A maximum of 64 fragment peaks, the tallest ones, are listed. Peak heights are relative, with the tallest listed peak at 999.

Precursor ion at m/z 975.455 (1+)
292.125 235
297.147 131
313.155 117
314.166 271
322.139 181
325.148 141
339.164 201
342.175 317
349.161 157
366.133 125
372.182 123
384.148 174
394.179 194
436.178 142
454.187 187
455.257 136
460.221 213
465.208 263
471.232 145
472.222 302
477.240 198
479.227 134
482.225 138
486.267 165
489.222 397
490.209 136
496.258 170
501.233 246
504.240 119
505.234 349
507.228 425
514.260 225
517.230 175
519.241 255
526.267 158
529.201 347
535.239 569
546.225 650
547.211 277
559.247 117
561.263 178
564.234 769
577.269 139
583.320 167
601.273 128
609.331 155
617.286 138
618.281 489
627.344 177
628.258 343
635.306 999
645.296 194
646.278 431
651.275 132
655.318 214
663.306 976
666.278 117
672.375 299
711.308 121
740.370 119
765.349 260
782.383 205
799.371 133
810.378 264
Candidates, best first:
1. SAYQGGVFF, 0.99
Modified residues: none
Formula: C47H62N10O13
Calculated monoisotopic mass: 974.4498 Da
Explained intensity: 34%
Taxon: Homo sapiens
Measured neutral mass: 974.448 Da
Residues whose order the peaks leave open: S1-Y3
Assignments:
292.125 235 none
297.147 131 none
313.155 117 y2+
314.166 271 none
322.139 181 b3+
325.148 141 none
339.164 201 none
342.175 317 int(QGGV)
349.161 157 none
366.133 125 none
372.182 123 none
384.148 174 none
394.179 194 none
436.178 142 none
454.187 187 none
455.257 136 none
460.221 213 none
465.208 263 none
471.232 145 none
472.222 302 none
477.240 198 none
479.227 134 none
482.225 138 none
486.267 165 none
489.222 397 none
490.209 136 none
496.258 170 none
501.233 246 none
504.240 119 none
505.234 349 none
507.228 425 none
514.260 225 none
517.230 175 none
519.241 255 none
526.267 158 y5+
529.201 347 none
535.239 569 none
546.225 650 b6-H2O+
547.211 277 b6-NH3+
559.247 117 none
561.263 178 none
564.234 769 b6+
577.269 139 none
583.320 167 none
601.273 128 none
609.331 155 none
617.286 138 none
618.281 489 none
627.344 177 none
628.258 343 none
635.306 999 a7+
645.296 194 b7-H2O+
646.278 431 b7-NH3+
651.275 132 none
655.318 214 none
663.306 976 b7+
666.278 117 none
672.375 299 none
711.308 121 none
740.370 119 none
765.349 260 none
782.383 205 a8+
799.371 133 none
810.378 264 b8+

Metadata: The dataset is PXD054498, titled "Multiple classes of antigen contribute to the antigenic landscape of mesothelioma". Taxon: Homo sapiens. Recorded for this sample: material: pleural effusion cells; clinical group: epithelioid malignant pleural mesothelioma; extract: HLA class I peptides (W6/32 immunoprecipitation). Undigested sample; no protease applied. Data were collected on Bruker Daltonics timsTOF series.